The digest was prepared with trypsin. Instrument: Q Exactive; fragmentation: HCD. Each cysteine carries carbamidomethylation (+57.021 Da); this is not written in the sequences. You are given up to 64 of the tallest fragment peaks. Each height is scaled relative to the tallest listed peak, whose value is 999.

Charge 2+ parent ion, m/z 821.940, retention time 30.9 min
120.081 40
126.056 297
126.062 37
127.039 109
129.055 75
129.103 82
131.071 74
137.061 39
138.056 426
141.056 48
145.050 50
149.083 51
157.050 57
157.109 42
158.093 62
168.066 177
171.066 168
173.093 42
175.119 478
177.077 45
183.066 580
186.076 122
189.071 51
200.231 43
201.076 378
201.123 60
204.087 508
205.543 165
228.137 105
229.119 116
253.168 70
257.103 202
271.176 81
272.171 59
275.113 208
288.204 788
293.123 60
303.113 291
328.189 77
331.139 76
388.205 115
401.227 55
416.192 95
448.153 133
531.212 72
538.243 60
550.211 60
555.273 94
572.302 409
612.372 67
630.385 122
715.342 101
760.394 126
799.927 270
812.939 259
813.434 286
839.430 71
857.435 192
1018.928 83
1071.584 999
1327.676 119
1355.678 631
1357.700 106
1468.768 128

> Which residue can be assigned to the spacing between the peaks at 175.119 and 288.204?
That is a gap of 113.085, so it matches leucine or isoleucine (L/I) (residue mass 113.084).

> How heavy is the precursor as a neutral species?
1641.865 Da, where the mass equals 2 times (m/z − 1.00728).

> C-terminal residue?
Arginine (R).

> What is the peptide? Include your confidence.
MGNLRPLTGTQGEIR (99%)

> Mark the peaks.
157.109 is y1-H2O; 158.093 is y1-NH3; 175.119 is y1; 189.071 is b2; 228.137 is internal NL; 271.176 is y2-NH3; 275.113 is a3; 288.204 is y2; 303.113 is b3; 388.205 is a4; 416.192 is b4; 555.273 is b5-NH3; 572.302 is b5; 760.394 is y7; 812.939 is parent-H2O²⁺; 813.434 is parent-NH3²⁺; 1071.584 is y10; 1327.676 is a13; 1355.678 is b13; 1468.768 is b14

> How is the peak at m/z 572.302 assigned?
m/z 572.302 is identified as b5, representing the first 5 residues (MGNLR), charge 1+.

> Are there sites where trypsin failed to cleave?
None.

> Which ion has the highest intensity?
The peak at m/z 1071.584 is y10: the last 10 residues (PLTGTQGEIR), charge 1+.

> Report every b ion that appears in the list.
b2, b3, b4, b5, b13 and b14.